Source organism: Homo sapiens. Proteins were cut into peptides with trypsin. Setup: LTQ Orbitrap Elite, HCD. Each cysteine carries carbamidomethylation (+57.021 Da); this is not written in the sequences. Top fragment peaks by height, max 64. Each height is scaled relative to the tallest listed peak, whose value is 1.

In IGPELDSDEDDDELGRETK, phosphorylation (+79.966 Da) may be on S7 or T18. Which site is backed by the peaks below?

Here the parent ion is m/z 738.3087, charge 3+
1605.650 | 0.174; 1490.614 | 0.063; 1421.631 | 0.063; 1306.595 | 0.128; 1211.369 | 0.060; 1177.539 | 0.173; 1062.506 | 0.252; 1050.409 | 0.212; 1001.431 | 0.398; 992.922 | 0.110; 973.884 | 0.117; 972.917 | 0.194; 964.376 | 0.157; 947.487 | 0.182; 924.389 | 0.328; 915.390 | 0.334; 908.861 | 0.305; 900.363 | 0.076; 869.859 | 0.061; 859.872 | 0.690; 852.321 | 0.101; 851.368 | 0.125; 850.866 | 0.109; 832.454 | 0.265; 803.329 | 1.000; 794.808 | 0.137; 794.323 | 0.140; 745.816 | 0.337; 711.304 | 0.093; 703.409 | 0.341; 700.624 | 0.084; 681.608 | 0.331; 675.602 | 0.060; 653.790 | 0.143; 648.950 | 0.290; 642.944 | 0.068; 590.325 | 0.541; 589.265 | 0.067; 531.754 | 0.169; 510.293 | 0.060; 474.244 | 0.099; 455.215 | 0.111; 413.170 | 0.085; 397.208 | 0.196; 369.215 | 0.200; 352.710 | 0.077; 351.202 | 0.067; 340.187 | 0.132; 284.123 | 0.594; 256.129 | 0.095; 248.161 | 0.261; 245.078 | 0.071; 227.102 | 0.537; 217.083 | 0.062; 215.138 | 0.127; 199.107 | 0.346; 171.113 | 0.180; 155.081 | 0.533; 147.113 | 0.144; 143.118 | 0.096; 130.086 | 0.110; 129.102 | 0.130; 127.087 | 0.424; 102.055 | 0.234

The modification resides on S7; written in full, IGPELDS[Phospho]DEDDDELGRETK. The ion evidence from y5+ at 590.325, y6+ at 703.409 and y7+ at 832.454 matches a modified S7 and not a modification on T18.

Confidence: confident, 99%
Annotated peaks: 102.055 immonium E; 127.087 internal-GP-CO; 129.102 y1-H2O+; 130.086 y1-NH3+; 143.118 a2+; 147.113 y1+; 155.081 internal-GP; 171.113 b2+; 199.107 internal-PE-CO; 217.083 internal-DE-CO; 227.102 internal-PE; 245.078 internal-DE; 248.161 y2+; 284.123 internal-GPE; 340.187 internal-PEL; 369.215 a4+; 397.208 b4+; 455.215 internal-PELD; 474.244 y8++; 510.293 b5+; 531.754 y9++; 589.265 y10++; 590.325 y5+; 653.790 y11++; 681.608 y17+++; 703.409 y6+; 711.304 y12++; 745.816 y13-H3PO4++; 794.808 y13++; 803.329 y14-H3PO4++; 832.454 y7+; 852.321 y14++; 859.872 y15-H3PO4++; 908.861 y15++; 924.389 y16-H3PO4++; 947.487 y8+; 964.376 y16-H2O++; 972.917 y17-H3PO4++; 1001.431 y18-H3PO4++; 1050.409 y18++; 1062.506 y9+; 1177.539 y10+; 1490.614 y13-H3PO4+; 1605.650 y14-H3PO4+